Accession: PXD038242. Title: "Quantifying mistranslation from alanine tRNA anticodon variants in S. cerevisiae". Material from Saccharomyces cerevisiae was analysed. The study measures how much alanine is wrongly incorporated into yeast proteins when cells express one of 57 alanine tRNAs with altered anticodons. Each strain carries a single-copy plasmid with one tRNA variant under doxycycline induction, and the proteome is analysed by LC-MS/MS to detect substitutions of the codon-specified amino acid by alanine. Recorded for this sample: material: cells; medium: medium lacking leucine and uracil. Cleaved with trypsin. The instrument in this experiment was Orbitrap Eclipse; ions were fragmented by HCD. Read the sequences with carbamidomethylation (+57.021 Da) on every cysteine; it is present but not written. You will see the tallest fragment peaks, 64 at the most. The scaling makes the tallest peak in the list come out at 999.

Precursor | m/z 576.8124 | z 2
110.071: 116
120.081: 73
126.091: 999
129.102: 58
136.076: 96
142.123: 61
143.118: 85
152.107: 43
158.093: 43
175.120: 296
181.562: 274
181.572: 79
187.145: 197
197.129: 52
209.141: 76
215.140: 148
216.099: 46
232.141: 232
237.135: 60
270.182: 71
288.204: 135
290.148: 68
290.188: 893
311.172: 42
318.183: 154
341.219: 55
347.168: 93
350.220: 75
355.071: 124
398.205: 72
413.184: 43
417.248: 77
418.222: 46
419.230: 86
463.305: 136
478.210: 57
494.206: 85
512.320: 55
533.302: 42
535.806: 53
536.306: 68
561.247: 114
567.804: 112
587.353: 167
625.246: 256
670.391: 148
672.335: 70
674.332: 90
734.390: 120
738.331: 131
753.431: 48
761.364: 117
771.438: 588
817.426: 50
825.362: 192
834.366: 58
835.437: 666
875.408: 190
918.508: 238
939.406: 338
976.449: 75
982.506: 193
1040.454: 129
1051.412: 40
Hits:
* K(ac)FTM(ox)K(ac)EIR - probable
Mods: acetylation on K1, oxidation on M4 and acetylation on K5; Error: +8.1 ppm; Explained intensity: 53%; Bonds covered: 7 of 7; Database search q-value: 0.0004; Protein match: Nucleolar complex protein 14 (NOP14, Q99207); Protein positions: 749-756; Precursor neutral mass: 1151.610 Da; Order not shown by the fragments: none
Identified fragments: 120.08 [immonium F]; 126.09 [immonium K(ac)-NH3]; 143.12 [a1]; 158.09 [y1-NH3]; 175.12 [y1]; 288.20 [y2]; 290.19 [a2]; 318.18 [b2]; 417.25 [y3]; 418.22 [y6++]; 419.23 [b3]; 567.80 [parent-H2O++]; 587.35 [y4]; 670.39 [y5-CH4SO]; 734.39 [y5]; 771.44 [y6-CH4SO]; 817.43 [y6-H2O]; 835.44 [y6]; 918.51 [y7-CH4SO]; 982.51 [y7]